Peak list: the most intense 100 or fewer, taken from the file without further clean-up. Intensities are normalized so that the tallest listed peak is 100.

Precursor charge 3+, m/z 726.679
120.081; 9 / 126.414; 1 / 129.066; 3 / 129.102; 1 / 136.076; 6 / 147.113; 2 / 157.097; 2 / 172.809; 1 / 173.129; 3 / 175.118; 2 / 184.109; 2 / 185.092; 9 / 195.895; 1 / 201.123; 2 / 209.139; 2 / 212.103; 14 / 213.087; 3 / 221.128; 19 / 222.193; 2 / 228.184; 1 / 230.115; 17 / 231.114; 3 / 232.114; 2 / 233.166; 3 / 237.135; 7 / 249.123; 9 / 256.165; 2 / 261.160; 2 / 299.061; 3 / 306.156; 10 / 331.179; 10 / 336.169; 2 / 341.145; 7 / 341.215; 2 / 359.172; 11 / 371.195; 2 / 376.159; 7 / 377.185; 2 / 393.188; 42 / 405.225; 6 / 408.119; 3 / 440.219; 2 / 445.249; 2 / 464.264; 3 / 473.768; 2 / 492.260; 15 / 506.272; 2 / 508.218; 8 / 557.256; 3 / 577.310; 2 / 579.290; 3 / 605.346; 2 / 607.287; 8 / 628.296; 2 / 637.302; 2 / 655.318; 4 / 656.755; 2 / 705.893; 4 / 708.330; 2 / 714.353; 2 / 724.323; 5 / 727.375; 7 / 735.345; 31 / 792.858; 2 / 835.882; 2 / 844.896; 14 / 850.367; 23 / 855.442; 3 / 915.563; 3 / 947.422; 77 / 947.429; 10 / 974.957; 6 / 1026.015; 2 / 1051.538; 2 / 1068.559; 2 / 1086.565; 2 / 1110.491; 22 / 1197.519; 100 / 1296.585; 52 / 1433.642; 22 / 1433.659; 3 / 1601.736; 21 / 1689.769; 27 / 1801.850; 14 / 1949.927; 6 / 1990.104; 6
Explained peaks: F immonium (120.08), b2 (129.07), Y immonium (136.08), int(SP-28) (157.10), int(LS-28) (173.13), y1 (175.12), int(SP) (185.09), int(LS) (201.12), int(HV-28) (209.14), b3-18 (212.10), int(PD) (213.09), int(TF-28) (221.13), b3 (230.12), int(TF-18) (231.11), int(FL-28) (233.17), int(HV) (237.14), int(TF) (249.12), int(FL) (261.16), int(PAH) (306.16), int(PDQ) (341.15), b4-18 (359.17), y2-17 (376.16), b4 (377.19), y2 (393.19), int(PAHV) (405.23), int(FLSP) (445.25), int(PAHVS) (492.26), y3 (508.22), b6 (577.31), y4 (607.29), int(PAHVSY) (655.32), y11-18^2+ (708.33), y5 (735.35), y13-17^2+ (792.86), y14-18^2+ (835.88), y14^2+ (844.90), y6 (850.37), y7 (947.42), y16^2+ (974.96), b11 (1068.56), y8 (1110.49), y9 (1197.52), y10 (1296.59), y11 (1433.64), y13 (1601.74), y15 (1801.85)
Possible sequences:
#1 GATFLSPAHVSYPDQVDW(diox)R: 0.90
PTMs: dioxidation on W18
Formula: C98H140N26O31
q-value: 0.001
Protein match: Cathepsin L-like (LOC113506377, A0A7E5WWZ6)
Precursor neutral mass: 2177.015 Da
Stretches of unproven order: G1-A2, P7-A8

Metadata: Species in the dataset: Spodoptera frugiperda and Trichoplusia ni. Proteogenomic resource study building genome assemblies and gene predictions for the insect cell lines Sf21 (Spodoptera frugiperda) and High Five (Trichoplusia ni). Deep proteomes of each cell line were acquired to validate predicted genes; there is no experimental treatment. Sample details: strain: High Five; material: cells; extract: tryptic peptides, high pH reversed-phase prefractionated; method: MaxQuant Andromeda peak list, HCD FTMS. The peptides result from digestion with trypsin. The software merged each recognised isotope cluster into one peak at charge 1.